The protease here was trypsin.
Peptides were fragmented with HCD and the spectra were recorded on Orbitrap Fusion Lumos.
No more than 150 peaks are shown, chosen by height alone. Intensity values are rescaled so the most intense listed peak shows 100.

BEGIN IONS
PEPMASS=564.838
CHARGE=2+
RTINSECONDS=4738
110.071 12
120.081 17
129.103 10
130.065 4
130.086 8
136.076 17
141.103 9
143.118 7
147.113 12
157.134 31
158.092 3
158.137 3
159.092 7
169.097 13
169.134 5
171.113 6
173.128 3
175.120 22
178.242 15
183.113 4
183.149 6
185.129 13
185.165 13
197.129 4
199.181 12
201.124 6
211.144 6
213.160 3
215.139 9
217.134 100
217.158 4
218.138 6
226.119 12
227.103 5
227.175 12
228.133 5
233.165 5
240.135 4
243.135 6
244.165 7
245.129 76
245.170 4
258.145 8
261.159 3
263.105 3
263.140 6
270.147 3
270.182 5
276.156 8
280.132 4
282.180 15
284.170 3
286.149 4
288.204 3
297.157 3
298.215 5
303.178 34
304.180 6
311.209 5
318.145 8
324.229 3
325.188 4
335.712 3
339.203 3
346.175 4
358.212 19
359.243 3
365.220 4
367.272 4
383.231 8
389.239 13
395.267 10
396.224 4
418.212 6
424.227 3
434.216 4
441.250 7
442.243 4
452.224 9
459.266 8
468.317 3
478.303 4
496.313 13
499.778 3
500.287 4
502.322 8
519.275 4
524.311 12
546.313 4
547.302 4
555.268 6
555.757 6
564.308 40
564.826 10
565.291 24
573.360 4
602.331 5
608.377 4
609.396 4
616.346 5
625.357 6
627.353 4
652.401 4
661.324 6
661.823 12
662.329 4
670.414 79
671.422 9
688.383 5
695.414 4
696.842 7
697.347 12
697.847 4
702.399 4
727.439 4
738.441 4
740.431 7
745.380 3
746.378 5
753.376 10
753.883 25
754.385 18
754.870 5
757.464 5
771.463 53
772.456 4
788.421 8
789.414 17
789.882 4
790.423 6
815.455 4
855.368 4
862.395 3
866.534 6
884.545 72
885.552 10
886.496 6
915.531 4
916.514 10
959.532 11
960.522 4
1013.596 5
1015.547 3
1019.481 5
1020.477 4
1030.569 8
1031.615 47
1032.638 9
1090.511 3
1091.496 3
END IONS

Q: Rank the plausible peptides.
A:
1. PFLTPALLEK (99%)

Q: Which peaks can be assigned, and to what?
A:
147.113 → y1 +K
276.156 → y2 +E
389.239 → y3 +L
502.322 → y4 +L
573.360 → y5 +A
670.414 → y6 +P
335.712 → y6(2+)
771.463 → y7 +T
884.545 → y8 +L
1031.615 → y9 +F
245.129 → b2 +PF
358.212 → b3 +L
459.266 → b4 +T
627.353 → b6 +PA
740.431 → b7 +L
129.103 → y1-H2O
130.086 → y1-NH3
258.145 → y2-H2O
652.401 → y6-H2O
866.534 → y8-H2O
1013.596 → y9-H2O
441.250 → b4-H2O
217.134 → a2
141.103 → internal-PA-CO
157.134 → internal-AL-CO
169.097 → internal-PA
185.129 → internal-AL
197.129 → internal-LT-H2O
199.181 → internal-LL-CO
215.139 → internal-LT
227.175 → internal-LL
233.165 → internal-FL-CO
243.135 → internal-LE
261.159 → internal-FL
270.147 → internal-TPA
282.180 → internal-PAL
298.215 → internal-ALL
383.231 → internal-LTPA
395.267 → internal-PALL
524.311 → internal-PALLE
120.081 → immonium F
158.137 → internal-AL-CO M+1
218.138 → a2 M+1
671.422 → y6 M+1
885.552 → y8 M+1

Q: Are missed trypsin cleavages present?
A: Missed sites: 0.